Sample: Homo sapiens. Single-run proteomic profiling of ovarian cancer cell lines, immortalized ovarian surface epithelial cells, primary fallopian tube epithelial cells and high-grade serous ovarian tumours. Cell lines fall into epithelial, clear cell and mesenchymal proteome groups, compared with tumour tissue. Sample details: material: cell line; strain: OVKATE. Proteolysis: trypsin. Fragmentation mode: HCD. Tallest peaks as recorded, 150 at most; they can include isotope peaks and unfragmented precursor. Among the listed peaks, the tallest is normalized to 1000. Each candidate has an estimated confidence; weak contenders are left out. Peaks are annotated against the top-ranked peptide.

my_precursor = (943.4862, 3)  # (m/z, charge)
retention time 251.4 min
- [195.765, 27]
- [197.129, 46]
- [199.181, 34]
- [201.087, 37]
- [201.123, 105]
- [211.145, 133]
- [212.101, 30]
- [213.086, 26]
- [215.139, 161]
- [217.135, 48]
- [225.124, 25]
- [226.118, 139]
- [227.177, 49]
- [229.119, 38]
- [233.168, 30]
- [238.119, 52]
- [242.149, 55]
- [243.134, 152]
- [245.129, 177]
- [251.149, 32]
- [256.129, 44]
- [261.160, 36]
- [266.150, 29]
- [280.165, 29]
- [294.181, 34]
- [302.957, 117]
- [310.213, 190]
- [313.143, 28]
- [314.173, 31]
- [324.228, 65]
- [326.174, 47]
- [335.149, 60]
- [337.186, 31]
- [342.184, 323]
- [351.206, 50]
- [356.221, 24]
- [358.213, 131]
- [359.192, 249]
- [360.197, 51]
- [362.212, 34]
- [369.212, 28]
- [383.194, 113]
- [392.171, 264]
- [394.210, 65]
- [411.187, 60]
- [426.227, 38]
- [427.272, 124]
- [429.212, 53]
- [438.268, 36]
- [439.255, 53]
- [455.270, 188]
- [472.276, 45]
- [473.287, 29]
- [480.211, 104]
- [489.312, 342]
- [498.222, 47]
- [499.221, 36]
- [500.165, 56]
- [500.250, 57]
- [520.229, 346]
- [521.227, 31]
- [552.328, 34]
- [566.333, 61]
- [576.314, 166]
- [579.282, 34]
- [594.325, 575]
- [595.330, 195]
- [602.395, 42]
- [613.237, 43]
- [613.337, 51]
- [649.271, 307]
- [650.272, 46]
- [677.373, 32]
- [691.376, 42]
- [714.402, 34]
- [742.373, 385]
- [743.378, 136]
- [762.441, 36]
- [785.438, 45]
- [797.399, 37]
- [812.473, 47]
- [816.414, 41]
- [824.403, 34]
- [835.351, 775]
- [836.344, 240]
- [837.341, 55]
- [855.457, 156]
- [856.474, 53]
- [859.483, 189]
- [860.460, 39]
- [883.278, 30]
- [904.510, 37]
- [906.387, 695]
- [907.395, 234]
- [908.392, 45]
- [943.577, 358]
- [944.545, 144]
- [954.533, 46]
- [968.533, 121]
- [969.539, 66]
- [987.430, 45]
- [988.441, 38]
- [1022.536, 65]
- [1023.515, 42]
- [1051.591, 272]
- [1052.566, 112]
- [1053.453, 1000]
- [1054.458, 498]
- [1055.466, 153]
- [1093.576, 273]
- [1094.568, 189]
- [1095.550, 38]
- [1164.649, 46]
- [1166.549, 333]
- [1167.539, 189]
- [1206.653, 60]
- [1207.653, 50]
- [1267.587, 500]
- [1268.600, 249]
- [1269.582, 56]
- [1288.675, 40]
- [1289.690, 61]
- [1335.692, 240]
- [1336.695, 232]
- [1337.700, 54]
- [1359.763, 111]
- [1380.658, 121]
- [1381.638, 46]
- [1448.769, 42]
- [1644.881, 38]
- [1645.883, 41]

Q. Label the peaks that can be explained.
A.
* 335.149 = y2
* 392.171 = y3
* 520.229 = y4
* 649.271 = y5
* 835.351 = y6
* 906.387 = y7
* 1053.453 = y8
* 1166.549 = y9
* 1267.587 = y10
* 1380.658 = y11
* 226.118 = b3
* 394.210 = b5
* 594.325 = b7
* 691.376 = b8
* 1022.536 = b11
* 1093.576 = b12
* 1206.653 = b13
* 1335.692 = b14
* 1448.769 = b15
* 576.314 = b7-H2O
* 1644.881 = b17-H2O
* 566.333 = a7
* 197.129 = internal LT-H2O
* 199.181 = internal LL-CO
* 201.123 = internal SL
* 211.145 = internal LP
* 215.139 = internal LT
* 225.124 = internal LE-H2O
* 227.177 = internal LL
* 238.119 = internal PAS-H2O
* 243.134 = internal LE
* 256.129 = internal PAS
* 261.160 = internal IF
* 266.150 = internal PAP
* 314.173 = internal ALE
* 337.186 = internal PAPA
* 369.212 = internal PASL
* 429.212 = internal PPAY
* 500.250 = internal PPAYA
* 613.337 = internal PPAYAL
* 521.227 = y4 13C
* 595.330 = b7 13C
* 650.272 = y5 13C
* 907.395 = y7 13C
* 908.392 = y7 13C2
* 1054.458 = y8 13C
* 1055.466 = y8 13C2
* 1207.653 = b13 13C
* 1268.600 = y10 13C
* 1336.695 = b14 13C
* 1337.700 = b14 13C2
* 1645.883 = b17-H2O 13C

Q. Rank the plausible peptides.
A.
* GPAPASLPPAYALELLTIFAWEQGC(cam)R (confidence 99%)

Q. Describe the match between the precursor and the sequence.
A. That is an error of 0.0 ppm, since the calculated m/z is 943.4862.